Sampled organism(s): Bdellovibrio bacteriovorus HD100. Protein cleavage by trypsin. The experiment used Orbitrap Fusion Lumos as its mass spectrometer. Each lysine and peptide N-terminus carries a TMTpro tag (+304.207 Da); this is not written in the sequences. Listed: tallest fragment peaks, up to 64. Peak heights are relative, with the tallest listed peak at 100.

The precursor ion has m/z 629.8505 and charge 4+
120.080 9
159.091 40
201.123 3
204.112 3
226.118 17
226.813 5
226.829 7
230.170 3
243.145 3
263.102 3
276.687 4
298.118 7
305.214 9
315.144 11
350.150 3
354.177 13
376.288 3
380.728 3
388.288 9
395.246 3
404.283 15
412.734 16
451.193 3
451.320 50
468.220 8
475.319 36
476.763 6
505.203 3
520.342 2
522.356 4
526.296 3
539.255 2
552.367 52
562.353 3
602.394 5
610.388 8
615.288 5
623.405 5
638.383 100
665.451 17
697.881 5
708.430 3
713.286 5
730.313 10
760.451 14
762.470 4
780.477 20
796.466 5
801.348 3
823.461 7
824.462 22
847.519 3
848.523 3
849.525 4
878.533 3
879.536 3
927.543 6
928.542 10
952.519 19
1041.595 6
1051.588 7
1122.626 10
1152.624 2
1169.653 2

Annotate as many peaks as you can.
451.32 -> y1; 552.37 -> y2; 276.69 -> y2^2+; 665.45 -> y3; 780.48 -> y4; 927.54 -> y5; 1041.60 -> y6; 1169.65 -> y7; 697.88 -> y9^2+; 404.28 -> b1; 475.32 -> b2; 638.38 -> b3; 824.46 -> b4; 952.52 -> b5; 1051.59 -> b6; 1122.63 -> b7; 762.47 -> y4-H2O; 1152.62 -> y7-NH3; 376.29 -> a1; 610.39 -> a3; 796.47 -> a4; 226.12 -> internal PQ; 263.10 -> internal FD; 315.14 -> internal WQ; 350.15 -> internal YW; 354.18 -> internal PQQ; 468.22 -> internal PQQN; 505.20 -> internal QNFD; 615.29 -> internal PQQNF; 730.31 -> internal PQQNFD; 120.08 -> F immonium; 159.09 -> W immonium; 305.21 -> cleaved tag

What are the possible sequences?
VAYWQVAPQQNFDLTK (confidence 99%)

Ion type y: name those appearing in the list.
y1, y2, y3, y4, y5, y6, y7 and y9.

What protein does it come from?
Thiol:disulfide interchange protein dsbA (dsbA, Q6MLA8), residues 207 to 222.

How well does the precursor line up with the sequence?
Compared with the calculated m/z (629.8503), the error amounts to +0.3 ppm.